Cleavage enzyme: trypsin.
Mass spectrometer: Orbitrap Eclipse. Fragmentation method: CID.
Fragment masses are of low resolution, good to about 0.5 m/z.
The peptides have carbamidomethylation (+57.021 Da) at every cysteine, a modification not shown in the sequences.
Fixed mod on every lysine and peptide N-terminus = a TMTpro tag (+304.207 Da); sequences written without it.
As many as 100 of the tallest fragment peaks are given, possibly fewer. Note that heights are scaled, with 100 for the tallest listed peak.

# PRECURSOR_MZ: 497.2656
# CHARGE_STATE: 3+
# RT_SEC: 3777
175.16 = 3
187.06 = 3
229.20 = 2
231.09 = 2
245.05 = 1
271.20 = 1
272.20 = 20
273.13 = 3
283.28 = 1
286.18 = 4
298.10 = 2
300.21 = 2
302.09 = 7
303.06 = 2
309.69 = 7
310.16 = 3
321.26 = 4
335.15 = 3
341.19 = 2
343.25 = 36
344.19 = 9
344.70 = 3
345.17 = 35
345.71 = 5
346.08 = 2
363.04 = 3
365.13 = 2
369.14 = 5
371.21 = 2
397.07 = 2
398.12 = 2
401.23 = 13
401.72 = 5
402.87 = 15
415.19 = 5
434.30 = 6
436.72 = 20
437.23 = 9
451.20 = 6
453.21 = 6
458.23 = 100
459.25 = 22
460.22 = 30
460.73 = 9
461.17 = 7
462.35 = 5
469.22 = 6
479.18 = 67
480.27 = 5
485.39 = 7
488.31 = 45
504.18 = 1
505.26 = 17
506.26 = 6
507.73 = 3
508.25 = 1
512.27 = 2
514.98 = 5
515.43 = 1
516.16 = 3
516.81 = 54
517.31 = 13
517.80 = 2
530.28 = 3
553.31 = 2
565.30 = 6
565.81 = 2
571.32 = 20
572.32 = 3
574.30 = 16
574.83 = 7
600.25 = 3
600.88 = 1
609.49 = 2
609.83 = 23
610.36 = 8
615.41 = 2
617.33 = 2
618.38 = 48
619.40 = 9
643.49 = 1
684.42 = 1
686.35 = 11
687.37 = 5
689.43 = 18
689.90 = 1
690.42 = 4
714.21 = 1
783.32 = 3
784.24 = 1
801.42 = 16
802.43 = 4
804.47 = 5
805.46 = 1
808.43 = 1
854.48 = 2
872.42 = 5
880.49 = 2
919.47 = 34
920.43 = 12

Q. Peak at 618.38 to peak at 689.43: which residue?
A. Observed difference: 71.05. Matching residue: alanine (A). Residue mass: 71.04.

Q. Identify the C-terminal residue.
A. R = arginine.

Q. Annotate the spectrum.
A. 458.23: y4 | 516.81: b7++ | 618.38: b3 | 343.25: y3 | 919.47: b6 | 460.22: b6++ | 609.83: b9++ | 459.25: y4 13C | 272.20: y2 | 571.32: y5 | 436.72: y8++ | 689.43: b4 | 505.26: b2 | 801.42: y7 | 574.30: b8++ | 402.87: b5++ | 401.23: y7++ | 920.43: b6 13C | 686.35: y6 | 619.40: b3 13C | 506.26: b2 13C | 434.30: b1 | 872.42: y8 | 804.47: b5 | 687.37: y6 13C | 802.43: y7 13C | 286.18: y5++ | 572.32: y5 13C | 175.16: y1 | 805.46: b5 13C

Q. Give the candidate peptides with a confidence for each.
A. EALADDLDAPR
Estimated confidence: 0.99
Also possible: -

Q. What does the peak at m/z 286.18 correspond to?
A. m/z: 286.18 | Ion: y5++ | Description: the last 5 residues (LDAPR), charge 2+